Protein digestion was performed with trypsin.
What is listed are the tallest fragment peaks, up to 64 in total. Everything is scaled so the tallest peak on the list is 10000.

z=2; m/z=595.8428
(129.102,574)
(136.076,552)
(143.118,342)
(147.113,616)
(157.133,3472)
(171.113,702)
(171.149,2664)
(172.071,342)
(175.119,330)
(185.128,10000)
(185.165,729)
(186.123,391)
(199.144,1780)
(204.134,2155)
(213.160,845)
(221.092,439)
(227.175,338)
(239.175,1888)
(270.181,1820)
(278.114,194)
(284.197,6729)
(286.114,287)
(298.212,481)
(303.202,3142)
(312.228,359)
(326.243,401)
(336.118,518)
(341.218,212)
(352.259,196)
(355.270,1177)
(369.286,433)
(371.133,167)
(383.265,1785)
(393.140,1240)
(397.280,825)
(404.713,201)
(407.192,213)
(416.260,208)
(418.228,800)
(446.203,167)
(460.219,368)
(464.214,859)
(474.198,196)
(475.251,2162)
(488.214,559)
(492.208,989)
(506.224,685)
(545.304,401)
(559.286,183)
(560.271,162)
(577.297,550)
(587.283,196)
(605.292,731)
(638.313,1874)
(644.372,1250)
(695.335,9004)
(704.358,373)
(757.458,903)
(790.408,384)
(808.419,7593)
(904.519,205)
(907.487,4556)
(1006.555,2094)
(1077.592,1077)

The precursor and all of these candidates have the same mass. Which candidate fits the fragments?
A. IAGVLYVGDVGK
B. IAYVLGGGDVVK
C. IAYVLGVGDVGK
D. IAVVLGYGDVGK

D; IAVVLGYGDVGK.

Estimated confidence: confident, 99%
Fragment annotation: y1 = 147.113; y2 = 204.134; y3 = 303.202; y4 = 418.228; y5 = 475.251; y6 = 638.313; y7 = 695.335; y8 = 808.419; y8++ = 404.713; y9 = 907.487; y10 = 1006.555; y11 = 1077.592; b2 = 185.128; b3 = 284.197; b4 = 383.265; y1-H2O = 129.102; y2-H2O = 186.123; y8-H2O = 790.408; a2 = 157.133; a4 = 355.270; int. AV-CO = 143.118; int. AV = 171.113; int. VV-CO = 171.149; int. VL-CO = 185.165; int. VV = 199.144; int. VL = 213.160; int. GY = 221.092; int. AVV = 270.181; int. GYG = 278.114; int. VVL = 312.228; int. YGD = 336.118; int. GYGD = 393.140; immonium Y = 136.076